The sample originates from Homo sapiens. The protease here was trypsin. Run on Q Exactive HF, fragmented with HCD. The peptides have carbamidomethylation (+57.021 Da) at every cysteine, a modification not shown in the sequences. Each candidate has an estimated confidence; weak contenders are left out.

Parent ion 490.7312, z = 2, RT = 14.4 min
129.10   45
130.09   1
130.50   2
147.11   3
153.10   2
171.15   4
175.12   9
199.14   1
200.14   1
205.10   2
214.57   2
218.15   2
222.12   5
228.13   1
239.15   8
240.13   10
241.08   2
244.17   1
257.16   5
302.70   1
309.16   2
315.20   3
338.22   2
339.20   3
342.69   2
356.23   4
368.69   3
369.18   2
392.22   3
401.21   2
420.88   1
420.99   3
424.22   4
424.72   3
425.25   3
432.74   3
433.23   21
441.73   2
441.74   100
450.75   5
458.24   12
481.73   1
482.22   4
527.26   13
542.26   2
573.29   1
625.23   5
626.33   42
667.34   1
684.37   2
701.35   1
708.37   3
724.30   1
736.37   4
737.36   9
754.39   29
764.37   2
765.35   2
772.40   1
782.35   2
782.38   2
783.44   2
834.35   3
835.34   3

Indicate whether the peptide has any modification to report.
Yes, the peptide is modified: phosphorylation on S4.

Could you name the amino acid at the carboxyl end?
Arginine [R].

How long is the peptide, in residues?
Its length is 8 residues.

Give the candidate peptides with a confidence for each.
1. KQVS[Phospho]GPER (prob. 0.99)

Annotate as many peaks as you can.
175.12	y1
200.14	int. QV-28
228.13	int. QV
239.15	b2-18
240.13	b2-17
257.16	b2
338.22	b3-18
339.20	b3-17
356.23	b3
401.21	y3
425.25	b4-98
441.74	precursor-98^2+
458.24	y4
481.73	precursor-18^2+
482.22	precursor-17^2+
527.26	y5-98
625.23	y5
626.33	y6-98
708.37	b7-98
724.30	y6
754.39	y7-98
834.35	y7-18
835.34	y7-17

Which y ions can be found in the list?
y1, y3, y4, y5 and y6.